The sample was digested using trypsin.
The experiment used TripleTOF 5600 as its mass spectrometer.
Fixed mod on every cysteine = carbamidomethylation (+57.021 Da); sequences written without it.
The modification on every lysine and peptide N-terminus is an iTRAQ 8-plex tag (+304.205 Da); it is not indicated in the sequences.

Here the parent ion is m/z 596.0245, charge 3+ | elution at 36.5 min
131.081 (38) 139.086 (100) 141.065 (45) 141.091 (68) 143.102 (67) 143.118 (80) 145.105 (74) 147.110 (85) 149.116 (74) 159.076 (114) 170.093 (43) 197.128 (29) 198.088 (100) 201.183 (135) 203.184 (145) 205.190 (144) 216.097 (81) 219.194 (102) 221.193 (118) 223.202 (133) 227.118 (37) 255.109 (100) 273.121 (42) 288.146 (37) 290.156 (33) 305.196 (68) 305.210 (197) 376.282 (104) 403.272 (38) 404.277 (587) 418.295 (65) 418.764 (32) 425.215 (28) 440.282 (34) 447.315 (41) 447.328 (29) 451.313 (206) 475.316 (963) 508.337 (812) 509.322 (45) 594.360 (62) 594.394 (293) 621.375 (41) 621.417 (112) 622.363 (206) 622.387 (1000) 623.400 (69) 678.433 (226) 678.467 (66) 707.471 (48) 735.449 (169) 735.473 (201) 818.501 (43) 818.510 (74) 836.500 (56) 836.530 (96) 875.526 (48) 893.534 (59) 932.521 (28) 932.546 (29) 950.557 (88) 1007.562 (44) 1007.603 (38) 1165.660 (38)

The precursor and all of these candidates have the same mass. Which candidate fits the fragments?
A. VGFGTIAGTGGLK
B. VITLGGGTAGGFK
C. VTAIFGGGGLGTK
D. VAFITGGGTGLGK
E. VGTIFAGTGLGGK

Result: D, VAFITGGGTGLGK. Match counts for b and y ions: 9 for A, 2 for B, 9 for C, 15 for D and 9 for E.

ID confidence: high
Peak assignments: 451.313: y1, 508.337: y2, 621.417: y3, 678.433: y4, 836.500: y6, 418.764: y6^2+, 404.277: b1, 475.316: b2, 622.387: b3, 735.473: b4, 836.530: b5, 893.534: b6, 950.557: b7, 1007.603: b8, 1165.660: b10, 818.501: y6-18, 818.510: b5-18, 875.526: b6-18, 932.546: b7-18, 376.282: a1, 447.328: a2, 594.394: a3, 707.471: a4, 131.081: int(TG-28), 141.065: int(TG-18), 159.076: int(TG), 198.088: int(TGG-18), 216.097: int(TGG), 273.121: int(TGGG), 305.210: intact tag